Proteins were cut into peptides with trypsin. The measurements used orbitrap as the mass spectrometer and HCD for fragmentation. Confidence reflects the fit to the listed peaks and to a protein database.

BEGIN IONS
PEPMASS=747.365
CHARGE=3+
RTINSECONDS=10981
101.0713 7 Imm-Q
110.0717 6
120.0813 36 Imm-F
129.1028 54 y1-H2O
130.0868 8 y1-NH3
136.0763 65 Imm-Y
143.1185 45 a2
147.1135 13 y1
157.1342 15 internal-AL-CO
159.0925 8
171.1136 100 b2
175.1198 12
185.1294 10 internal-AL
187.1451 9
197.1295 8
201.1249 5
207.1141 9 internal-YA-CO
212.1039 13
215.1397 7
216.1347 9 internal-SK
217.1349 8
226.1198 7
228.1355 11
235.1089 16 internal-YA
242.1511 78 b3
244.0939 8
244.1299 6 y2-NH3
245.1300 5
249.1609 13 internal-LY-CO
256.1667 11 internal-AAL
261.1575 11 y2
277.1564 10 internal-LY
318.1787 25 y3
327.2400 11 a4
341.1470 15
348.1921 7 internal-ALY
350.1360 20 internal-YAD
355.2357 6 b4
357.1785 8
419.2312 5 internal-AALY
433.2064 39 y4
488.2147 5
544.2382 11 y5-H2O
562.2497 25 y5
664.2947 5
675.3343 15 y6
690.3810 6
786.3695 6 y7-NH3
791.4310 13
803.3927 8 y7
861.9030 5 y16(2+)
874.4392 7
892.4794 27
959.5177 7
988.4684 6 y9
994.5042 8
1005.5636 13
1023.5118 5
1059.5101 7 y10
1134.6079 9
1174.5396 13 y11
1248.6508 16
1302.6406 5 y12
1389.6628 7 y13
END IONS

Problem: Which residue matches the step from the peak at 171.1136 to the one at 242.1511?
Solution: The separation is 71.0375, consistent with alanine (A) at residue mass 71.0371.

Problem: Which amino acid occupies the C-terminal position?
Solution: It is lysine (K).

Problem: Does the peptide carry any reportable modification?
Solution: Yes, list deamidation on N18.

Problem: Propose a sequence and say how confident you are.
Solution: VAALYADFSKDANAQIEN[Deamidated]GNK (very strong)

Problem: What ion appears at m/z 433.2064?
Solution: For m/z 433.2064, the assignment is y4: the last 4 residues (NGNK), charge 1+.

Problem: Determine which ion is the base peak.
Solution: The annotation at m/z 171.1136 is b2, which stands for the first 2 residues (VA), charge 1+.

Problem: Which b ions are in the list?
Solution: b2, b3 and b4.

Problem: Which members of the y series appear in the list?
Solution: y1, y2, y3, y4, y5, y6, y7, y9, y10, y11, y12, y13 and y16.